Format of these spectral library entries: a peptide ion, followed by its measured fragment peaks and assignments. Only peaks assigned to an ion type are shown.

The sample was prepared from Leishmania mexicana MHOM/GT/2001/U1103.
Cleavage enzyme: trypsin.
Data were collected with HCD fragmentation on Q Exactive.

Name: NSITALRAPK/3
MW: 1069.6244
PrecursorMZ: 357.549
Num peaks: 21
183.112 20 int. SI-18
184.072 8 b2-18
185.056 12 b2-17
201.124 9 int. SI
226.155 13 y2-18
244.165 33 y2
270.193 9 int. LR
315.202 10 y3
328.216 33 y6^2
341.230 25 int. ALR
378.740 46 y7^2
412.265 19 int. ALRA
442.277 33 int. TALR
453.293 8 y4-18
471.303 30 y4
567.362 17 y5-17
584.388 100 y5
638.403 13 y6-17
655.425 91 y6
739.448 13 y7-17
756.471 91 y7
Assignment confidence: confident

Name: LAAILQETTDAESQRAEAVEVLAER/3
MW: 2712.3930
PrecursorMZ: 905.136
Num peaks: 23
185.129 76 b2
199.180 6 int. IL-28
227.176 9 int. IL
242.150 12 int. LQ
256.165 100 b3
298.212 14 int. AIL
341.254 26 a4
369.250 25 b4
375.197 5 y3
587.353 14 y5
716.397 10 y6
729.392 11 y13^2
829.425 29 y15^2
886.504 14 y8
937.463 9 y17^2
987.990 21 y18^2
1043.497 6 y19-18^2
1052.513 29 y19^2
1086.581 11 y10
1107.534 7 y20-18^2
1108.028 26 y20-17^2
1116.539 31 y20^2
1173.085 38 y21^2
Assignment confidence: confident

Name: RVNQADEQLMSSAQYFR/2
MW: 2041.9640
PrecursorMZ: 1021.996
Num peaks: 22
200.103 11 int. QA
239.150 14 b2-17
305.161 10 y2-17
353.191 9 b3-17
468.225 11 y3-17
485.252 8 y3
667.317 28 b6-17
684.342 100 b6
813.386 14 b7
924.413 10 b8-17
941.442 19 b8
989.447 13 y8
1026.532 10 a9
1037.495 9 b9-17
1054.530 17 b9
1230.605 18 y10
1342.619 11 b12-17
1359.639 64 b12
1402.674 8 a13
1430.667 9 b13
1474.662 12 y12
1545.701 10 y13
Assignment confidence: confident

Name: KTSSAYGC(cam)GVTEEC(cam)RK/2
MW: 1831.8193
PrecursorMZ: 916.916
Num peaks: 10
230.150 12 b2
592.289 18 y4
822.375 24 y6
852.863 17 y15^2
978.466 64 y8
1138.495 20 y9
1195.525 100 y10
1358.594 82 y11
1429.607 47 y12
1603.676 26 y14
Assignment confidence: confident